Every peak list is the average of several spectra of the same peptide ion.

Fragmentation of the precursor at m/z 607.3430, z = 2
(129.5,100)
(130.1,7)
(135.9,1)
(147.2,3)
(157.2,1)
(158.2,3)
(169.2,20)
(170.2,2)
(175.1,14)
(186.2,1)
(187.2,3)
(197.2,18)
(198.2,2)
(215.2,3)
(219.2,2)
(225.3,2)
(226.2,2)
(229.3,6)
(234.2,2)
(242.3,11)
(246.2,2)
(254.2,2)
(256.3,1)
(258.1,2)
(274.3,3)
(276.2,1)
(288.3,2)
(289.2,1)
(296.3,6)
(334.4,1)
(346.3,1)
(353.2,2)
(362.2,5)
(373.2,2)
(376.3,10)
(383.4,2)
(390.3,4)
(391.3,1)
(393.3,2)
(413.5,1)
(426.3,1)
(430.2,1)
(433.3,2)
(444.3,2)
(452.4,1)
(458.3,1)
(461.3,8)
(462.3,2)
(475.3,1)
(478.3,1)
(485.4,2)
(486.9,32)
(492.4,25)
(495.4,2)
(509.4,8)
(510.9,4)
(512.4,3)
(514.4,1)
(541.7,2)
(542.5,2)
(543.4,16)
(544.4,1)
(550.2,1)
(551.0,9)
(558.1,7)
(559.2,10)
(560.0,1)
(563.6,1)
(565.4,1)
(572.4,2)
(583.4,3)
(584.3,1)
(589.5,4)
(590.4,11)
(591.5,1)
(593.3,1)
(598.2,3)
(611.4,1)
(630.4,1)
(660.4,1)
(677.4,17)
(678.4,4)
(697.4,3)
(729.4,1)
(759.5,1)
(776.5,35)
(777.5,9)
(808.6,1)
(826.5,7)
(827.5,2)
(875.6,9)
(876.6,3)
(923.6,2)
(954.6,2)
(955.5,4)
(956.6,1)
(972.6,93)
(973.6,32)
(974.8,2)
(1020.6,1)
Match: IKPVVSEANEK
Assignment confidence: firm, 99%
Modified residues: none; Share of listed intensity explained: 45%; Order not fixed by the main ion series: N9-E10
Identified fragments: 130.1 y1-NH3; 147.2 y1; 225.3 b2-NH3; 242.3 b2; 390.3 y3; 391.3 y3 13C; 461.3 y4; 462.3 y4 13C; 486.9 y9^2+; 551.0 y10^2+; 590.4 y5; 591.5 y5 13C; 677.4 y6; 678.4 y6 13C; 776.5 y7; 777.5 y7 13C; 875.6 y8; 876.6 y8 13C; 954.6 y9-H2O; 955.5 y9-NH3; 956.6 y9-NH3 13C; 972.6 y9; 973.6 y9 13C

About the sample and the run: Taxonomy: Zea mays. Spectra were acquired by HCD fragmentation. Fragment tolerance: 0.5 m/z.